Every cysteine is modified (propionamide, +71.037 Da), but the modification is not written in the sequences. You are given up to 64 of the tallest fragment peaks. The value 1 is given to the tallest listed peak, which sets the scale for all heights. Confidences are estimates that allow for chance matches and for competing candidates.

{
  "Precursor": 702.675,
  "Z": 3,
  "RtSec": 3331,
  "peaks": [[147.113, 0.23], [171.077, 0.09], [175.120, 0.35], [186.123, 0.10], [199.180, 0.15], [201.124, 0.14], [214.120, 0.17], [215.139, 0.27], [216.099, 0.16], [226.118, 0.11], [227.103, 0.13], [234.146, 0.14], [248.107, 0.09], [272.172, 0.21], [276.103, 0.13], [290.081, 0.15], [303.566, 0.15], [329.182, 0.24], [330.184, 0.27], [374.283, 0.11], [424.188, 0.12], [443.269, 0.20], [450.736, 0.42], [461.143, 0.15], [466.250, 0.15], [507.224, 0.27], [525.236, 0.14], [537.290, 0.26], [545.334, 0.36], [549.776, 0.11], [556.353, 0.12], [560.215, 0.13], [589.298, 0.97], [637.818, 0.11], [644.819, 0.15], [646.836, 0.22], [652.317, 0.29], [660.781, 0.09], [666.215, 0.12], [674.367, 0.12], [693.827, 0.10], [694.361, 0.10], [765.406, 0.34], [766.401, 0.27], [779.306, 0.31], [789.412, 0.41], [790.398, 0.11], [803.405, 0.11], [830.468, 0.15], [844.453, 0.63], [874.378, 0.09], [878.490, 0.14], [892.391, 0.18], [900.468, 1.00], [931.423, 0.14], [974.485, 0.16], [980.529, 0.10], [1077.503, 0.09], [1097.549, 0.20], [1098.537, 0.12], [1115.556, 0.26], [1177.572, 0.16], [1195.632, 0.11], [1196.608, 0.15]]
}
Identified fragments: 147.113: y1, 234.146: y2, 248.107: a2, 276.103: b2, 329.182: y6-17^2, 450.736: y8^2, 545.334: y5, 549.776: y10-17^2, 666.215: b6, 674.367: y6, 779.306: b7, 803.405: y7, 874.378: b8-18, 892.391: b8, 900.468: y8, 1097.549: y10-18, 1098.537: y10-17, 1115.556: y10, 1196.608: y11-18
Candidates, best first:
* TCEM[Oxidation]GGLLVNTPEEPTLSK (prob. 99%)
Molecular formula: C88H148N22O33S2
Calculated monoisotopic mass: 2105.0021 Da
Matched intensity: 33%
Source protein: Epoxide hydrolase 2 (EPHX2, F6QS88)
Organism: Bos taurus
Observed mass: 2105.003 Da
Order not shown by the fragments: T1-C2, E3-G6, N10-T11, P15-L17

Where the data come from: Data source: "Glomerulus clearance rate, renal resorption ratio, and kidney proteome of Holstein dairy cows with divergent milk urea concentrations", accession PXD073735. This sample is of Bos taurus origin. The sample: strain: German Holstein; material: kidney cortex and medulla; medium: total mixed ration, 15% crude protein. Cleaved with trypsin. Data were collected on Q Exactive HF.